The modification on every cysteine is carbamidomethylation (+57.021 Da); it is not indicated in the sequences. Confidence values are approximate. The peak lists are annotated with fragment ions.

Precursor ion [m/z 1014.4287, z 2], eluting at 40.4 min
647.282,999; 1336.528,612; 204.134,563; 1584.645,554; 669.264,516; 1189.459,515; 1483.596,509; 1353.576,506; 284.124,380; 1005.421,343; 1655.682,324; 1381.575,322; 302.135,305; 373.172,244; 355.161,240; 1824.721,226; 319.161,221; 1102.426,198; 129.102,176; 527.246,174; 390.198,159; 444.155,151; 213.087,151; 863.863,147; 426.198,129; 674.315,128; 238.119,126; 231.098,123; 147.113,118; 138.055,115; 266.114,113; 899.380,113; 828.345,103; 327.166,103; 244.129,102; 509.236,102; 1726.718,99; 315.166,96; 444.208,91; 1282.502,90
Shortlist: unassigned
Precursor neutral mass: 2026.843 Da

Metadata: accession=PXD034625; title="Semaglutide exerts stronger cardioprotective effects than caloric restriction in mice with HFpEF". The sample derives from Mus musculus. Aged female mice were fed a high-fat diet with angiotensin II infusion to model HFpEF, then treated with semaglutide, vehicle or pair feeding, and compared with chow controls. Left ventricle and plasma proteomes were measured. Digestion protease: trypsin. Precursors were fragmented using HCD.